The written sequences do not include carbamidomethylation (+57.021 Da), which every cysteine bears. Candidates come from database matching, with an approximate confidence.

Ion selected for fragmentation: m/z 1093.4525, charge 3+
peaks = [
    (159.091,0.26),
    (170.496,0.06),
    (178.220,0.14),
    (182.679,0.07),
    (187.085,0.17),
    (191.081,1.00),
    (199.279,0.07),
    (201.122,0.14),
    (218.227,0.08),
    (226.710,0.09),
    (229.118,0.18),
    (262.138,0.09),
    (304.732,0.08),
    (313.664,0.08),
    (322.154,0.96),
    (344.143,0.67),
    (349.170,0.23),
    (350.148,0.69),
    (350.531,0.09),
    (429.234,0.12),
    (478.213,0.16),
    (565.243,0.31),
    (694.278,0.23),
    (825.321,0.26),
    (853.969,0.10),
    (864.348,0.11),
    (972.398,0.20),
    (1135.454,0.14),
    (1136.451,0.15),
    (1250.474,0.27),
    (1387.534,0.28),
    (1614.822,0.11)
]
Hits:
  YWLDDILDDDQQEEIHDYFMESESDK | 90%
PTMs: none | Chemical formula: C143H200N32O55S | Monoisotopic mass: 3277.3557 Da | Precursor error: -6.1 ppm | Explained intensity: 69% | Protein: DNA helicase RecQ (Fjoh_0281, A5FNA4) | Location: 676-701 | Taxon: Flavobacterium johnsoniae
Peaks accounted for:
- 159.091: immonium W
- 201.122: int(LD-CO)
- 229.118: int(LD)
- 262.138: y2
- 322.154: a2
- 344.143: int(LDD)
- 349.170: y3
- 350.148: b2
- 478.213: y4
- 565.243: y5
- 694.278: y6
- 825.321: y7
- 972.398: y8
- 1135.454: y9
- 1136.451: y9 isotope
- 1250.474: y10
- 1387.534: y11

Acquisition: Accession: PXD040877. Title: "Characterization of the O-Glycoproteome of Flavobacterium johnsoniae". The sample material stems from Flavobacterium johnsoniae UW101. Sample details: strain: UW101; material: soluble fraction; extract: SDS-PAGE gel bands, trypsin digest. Enzymatic digestion was performed using trypsin. The data come from Orbitrap Fusion Lumos.